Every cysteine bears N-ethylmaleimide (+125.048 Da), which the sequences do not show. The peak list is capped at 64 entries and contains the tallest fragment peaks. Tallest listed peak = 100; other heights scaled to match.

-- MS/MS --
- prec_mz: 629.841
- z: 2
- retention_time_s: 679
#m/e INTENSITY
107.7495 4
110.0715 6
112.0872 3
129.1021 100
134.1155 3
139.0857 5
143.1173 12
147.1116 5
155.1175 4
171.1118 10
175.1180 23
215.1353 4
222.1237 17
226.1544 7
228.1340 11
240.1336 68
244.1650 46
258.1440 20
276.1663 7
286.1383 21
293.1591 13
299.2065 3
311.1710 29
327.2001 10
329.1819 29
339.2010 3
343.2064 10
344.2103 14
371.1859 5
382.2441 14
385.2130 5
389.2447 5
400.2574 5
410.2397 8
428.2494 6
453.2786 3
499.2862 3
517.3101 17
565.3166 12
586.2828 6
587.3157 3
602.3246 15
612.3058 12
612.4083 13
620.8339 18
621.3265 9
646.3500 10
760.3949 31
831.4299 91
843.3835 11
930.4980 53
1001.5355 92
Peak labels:
175.1180 → y1
276.1663 → y2
517.3101 → y4
646.3500 → y5
760.3949 → y6
831.4299 → y7
930.4980 → y8
1001.5355 → y9
565.3166 → y10++
258.1440 → b2
329.1819 → b3
428.2494 → b4
499.2862 → b5
240.1336 → b2-H2O
311.1710 → b3-H2O
410.2397 → b4-H2O
400.2574 → a4
620.8339 → prec-H2O++
621.3265 → prec-NH3++
143.1173 → internal AV-CO
171.1118 → internal AV
299.2065 → internal KAV
112.0872 → R-NH3 immonium
Candidate peptides:
* EKAVANEQLTR (almost certain)
Modifications: none; Formula: C52H91N17O19; Explained intensity: 60%; Backbone bonds with an ion: 9 of 10; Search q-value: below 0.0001; Residues the ladder does not order: Q8-L9

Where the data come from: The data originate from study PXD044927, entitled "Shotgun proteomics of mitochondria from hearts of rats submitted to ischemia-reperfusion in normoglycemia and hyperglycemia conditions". The specimen is from Rattus norvegicus. Sample details: material: cardiac mitochondria; treatment: ex vivo ischemia-reperfusion; medium: hyperglycemic Krebs-Henseleit buffer. Enzyme used for proteolysis: trypsin. Mass spectrometer used: Q Exactive HF.